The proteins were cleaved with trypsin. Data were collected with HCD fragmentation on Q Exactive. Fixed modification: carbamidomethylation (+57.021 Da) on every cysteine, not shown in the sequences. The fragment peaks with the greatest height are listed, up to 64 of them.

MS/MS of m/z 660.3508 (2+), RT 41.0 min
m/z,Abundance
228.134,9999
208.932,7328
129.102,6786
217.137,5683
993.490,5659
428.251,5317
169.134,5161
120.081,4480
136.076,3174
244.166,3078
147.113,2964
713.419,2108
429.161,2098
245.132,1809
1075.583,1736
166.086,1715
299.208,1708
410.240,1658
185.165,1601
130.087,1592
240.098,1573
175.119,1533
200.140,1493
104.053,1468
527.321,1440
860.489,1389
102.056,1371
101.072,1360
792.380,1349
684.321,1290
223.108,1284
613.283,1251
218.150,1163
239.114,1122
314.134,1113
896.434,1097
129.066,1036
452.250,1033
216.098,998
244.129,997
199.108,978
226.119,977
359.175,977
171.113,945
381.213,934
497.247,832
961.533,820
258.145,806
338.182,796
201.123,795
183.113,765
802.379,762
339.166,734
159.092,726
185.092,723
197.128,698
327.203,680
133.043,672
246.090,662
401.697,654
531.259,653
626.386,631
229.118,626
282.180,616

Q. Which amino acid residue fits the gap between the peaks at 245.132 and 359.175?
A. The peaks are 114.043 apart, matching asparagine (N) with residue mass 114.043.

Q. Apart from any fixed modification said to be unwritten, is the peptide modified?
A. None to report.

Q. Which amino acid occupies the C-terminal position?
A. Lysine, i.e. K.

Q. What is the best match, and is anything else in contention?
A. IMNTFSVVPSPK
ID confidence: 0.90
Not ruled out: none in contention

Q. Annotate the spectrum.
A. {"147.113": "y1", "244.166": "y2", "428.251": "y4", "527.321": "y5", "626.386": "y6", "713.419": "y7", "860.489": "y8", "961.533": "y9", "1075.583": "y10", "245.132": "b2", "359.175": "b3", "129.102": "y1-H2O", "130.087": "y1-NH3", "410.240": "y4-H2O", "217.137": "a2", "104.053": "imm M", "120.081": "imm F"}
Probable second peptide in the scan: GGLVPTDDLAAYK, charge 2, m/z 660.35; its peaks: b3 228.134, b4 327.203, y3 381.213, y4 452.250, y8 896.434, y9 993.490